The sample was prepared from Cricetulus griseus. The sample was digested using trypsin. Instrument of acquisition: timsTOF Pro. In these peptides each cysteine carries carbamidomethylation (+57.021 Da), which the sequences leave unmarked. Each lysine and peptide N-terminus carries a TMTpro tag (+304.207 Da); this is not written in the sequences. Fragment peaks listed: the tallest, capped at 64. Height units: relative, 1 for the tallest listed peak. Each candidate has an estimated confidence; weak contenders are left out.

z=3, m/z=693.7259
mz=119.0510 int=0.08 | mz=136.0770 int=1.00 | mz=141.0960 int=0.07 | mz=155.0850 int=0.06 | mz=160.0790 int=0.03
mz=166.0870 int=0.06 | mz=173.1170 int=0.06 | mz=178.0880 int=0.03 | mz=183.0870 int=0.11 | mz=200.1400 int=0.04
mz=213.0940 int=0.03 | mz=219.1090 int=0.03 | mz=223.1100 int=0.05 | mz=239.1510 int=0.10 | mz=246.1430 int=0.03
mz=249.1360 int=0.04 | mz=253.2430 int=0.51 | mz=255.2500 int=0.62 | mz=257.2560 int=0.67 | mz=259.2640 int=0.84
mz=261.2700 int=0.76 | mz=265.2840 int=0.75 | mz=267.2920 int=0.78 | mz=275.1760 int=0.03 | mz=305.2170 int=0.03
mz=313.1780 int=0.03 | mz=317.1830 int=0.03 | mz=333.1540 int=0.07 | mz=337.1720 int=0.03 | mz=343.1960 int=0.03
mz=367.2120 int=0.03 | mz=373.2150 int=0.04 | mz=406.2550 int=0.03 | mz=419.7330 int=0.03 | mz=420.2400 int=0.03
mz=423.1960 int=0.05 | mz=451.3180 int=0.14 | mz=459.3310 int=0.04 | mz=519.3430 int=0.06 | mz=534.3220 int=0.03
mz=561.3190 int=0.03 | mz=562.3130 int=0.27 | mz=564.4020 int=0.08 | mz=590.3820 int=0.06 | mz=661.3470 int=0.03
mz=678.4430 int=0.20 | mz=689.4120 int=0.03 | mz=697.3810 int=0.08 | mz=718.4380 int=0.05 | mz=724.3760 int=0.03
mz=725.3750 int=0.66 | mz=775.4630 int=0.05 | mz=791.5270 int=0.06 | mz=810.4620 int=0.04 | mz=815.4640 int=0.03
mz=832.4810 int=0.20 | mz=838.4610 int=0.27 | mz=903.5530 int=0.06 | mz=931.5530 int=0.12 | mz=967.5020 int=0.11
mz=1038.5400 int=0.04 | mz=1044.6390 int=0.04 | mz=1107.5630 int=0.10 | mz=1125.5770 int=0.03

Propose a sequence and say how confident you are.
* AGEYIEASYLNLK [very high, 99%]

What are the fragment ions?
{"136.0770": "Y immonium", "451.3180": "y(1)", "534.3220": "a(3)", "562.3130": "b(3)", "564.4020": "y(2)", "678.4430": "y(3)", "697.3810": "a(4)", "725.3750": "b(4)", "791.5270": "y(4)", "810.4620": "a(5)", "838.4610": "b(5)", "967.5020": "b(6)", "1038.5400": "b(7)", "1107.5630": "b(8)-H2O", "1125.5770": "b(8)"}

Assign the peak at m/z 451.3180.
The peak at m/z 451.3180 is the ion y(1), which here means the last residue (K), charge 1+.

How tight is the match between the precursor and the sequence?
The m/z calculates to 693.7254, so the error is +0.7 ppm.

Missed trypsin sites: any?
Zero.

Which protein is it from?
Complement C3 (C3, A0A8C2LJN1), residues 1173 to 1185; number of other genes with the same peptide: 1.